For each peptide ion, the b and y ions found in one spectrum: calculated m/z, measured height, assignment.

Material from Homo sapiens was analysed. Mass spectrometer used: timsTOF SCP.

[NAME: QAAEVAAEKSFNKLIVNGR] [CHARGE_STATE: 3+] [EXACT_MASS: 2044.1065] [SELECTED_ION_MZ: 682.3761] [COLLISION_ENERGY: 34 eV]
271.1401 | 902 = b3
346.1833 | 301 = y3
400.1827 | 295 = b4
400.2610 | 774 = y7^2
445.2518 | 854 = y4
457.2825 | 575 = y8^2
499.2511 | 183 = b5
530.8167 | 333 = y9^2
558.3358 | 999 = y5
638.3802 | 435 = y11^2
671.4199 | 430 = y6
687.8542 | 392 = b13^2
702.9016 | 263 = y12^2
738.4201 | 601 = y13^2
744.3963 | 607 = b14^2
773.9387 | 719 = y14^2
799.5148 | 295 = y7
823.4728 | 48 = y15^2
887.9941 | 183 = y16^2
898.4629 | 129 = b9
913.5578 | 231 = y8
923.5127 | 338 = y17^2
959.0312 | 467 = y18^2
985.4949 | 140 = b10
1060.6262 | 242 = y9
1147.6582 | 107 = y10
1404.7958 | 204 = y12
//

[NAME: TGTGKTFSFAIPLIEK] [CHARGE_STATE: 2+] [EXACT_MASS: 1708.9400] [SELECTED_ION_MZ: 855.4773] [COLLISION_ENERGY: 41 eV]
389.2395 | 562 = y3
445.2405 | 586 = b5
546.2882 | 884 = b6
599.3763 | 517 = y5
693.3566 | 459 = b7
712.4603 | 620 = y6
998.4942 | 448 = b10
1017.5979 | 999 = y9
1111.5782 | 551 = b11
//

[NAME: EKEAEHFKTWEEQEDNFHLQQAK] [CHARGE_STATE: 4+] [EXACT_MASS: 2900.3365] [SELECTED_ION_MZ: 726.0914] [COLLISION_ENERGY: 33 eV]
218.1499 | 669 = y2
346.2085 | 605 = y3
362.7086 | 495 = y6^2
474.2671 | 449 = y4
493.2643 | 431 = y8^2
500.2484 | 586 = b8^2
587.2672 | 183 = b5
587.3511 | 999 = y5
724.3260 | 339 = b6
724.4100 | 293 = y6
743.8497 | 559 = y12^2
1100.5483 | 92 = y9
//

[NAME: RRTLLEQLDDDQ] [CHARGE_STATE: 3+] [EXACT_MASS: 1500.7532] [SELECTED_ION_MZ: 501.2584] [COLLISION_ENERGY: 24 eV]
262.1034 | 479 = y2
449.2669 | 677 = b7^2
505.8089 | 708 = b8^2
563.3224 | 999 = b9^2
620.8359 | 270 = b10^2
640.4253 | 614 = b5
678.3493 | 947 = b11^2
//

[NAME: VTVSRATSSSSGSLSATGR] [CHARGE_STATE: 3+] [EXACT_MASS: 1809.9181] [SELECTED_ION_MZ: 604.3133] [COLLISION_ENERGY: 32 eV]
333.1881 | 284 = y3
401.7245 | 52 = b8^2
404.2252 | 383 = y4
461.7331 | 189 = y10^2
491.2572 | 999 = y5
532.2725 | 587 = b11^2
543.3250 | 99 = b5
548.7651 | 279 = y12^2
560.7833 | 275 = b12^2
604.3413 | 374 = y6
614.3621 | 123 = b6
634.8075 | 568 = y14^2
660.8413 | 611 = b14^2
691.3734 | 346 = y7
704.3574 | 284 = b15^2
715.4097 | 350 = b7
748.3948 | 516 = y8
756.3741 | 507 = y16^2
790.3997 | 43 = b17^2
802.4418 | 223 = b8
805.9083 | 379 = y17^2
835.4268 | 161 = y9
856.4321 | 241 = y18^2
889.4738 | 147 = b9
976.5058 | 161 = b10
1063.5378 | 57 = b11
1096.5229 | 66 = y12
1120.5593 | 270 = b12
//